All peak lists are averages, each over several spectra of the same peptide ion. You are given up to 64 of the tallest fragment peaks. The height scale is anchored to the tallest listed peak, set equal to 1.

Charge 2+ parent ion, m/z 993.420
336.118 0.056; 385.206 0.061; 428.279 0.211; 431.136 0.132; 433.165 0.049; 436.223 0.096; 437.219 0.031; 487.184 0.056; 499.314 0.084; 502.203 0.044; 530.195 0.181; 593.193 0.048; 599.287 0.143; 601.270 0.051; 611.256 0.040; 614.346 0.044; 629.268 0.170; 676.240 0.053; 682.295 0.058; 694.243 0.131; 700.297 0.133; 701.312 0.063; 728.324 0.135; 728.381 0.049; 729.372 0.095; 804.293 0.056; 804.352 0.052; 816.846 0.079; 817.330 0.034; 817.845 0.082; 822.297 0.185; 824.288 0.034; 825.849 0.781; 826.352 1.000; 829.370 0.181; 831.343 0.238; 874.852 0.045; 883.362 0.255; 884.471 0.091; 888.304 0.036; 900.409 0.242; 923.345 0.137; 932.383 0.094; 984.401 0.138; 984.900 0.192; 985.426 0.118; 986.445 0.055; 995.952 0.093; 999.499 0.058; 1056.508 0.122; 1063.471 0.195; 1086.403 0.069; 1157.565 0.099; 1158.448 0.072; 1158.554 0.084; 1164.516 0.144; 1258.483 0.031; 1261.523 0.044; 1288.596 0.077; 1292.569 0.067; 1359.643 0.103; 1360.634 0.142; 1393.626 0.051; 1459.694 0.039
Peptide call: GYDPC(+57.02)TQTYATEYFNR
Assignment confidence: very high, 99%
Monoisotopic mass: 1984.8261 Da
Annotation:
- 436.223: y_3
- 599.287: y_4
- 728.324: y_5
- 829.370: y_6
- 900.409: y_7
- 1063.471: y_8
- 1164.516: y_9
- 1292.569: y_10
- 1393.626: y_11
- 825.849: y_13 2+
- 883.362: y_14 2+
- 336.118: b_3
- 433.165: b_4
- 593.193: b_5
- 694.243: b_6
- 822.297: b_7
- 923.345: b_8
- 1086.403: b_9
- 1258.483: b_11
- 816.846: y_13-H2O 2+
- 817.330: y_13-NH3 2+
- 874.852: y_14-NH3 2+
- 804.293: b_7-H2O
- 984.401: precursor-H2O 2+
- 984.900: precursor-NH3 2+
- 487.184: internal PC(+57.02)TQ
- 437.219: y_3 iso1
- 826.352: y_13 2+ iso1

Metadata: Origin (species): Zea mays. The peptide ions were fragmented by CID.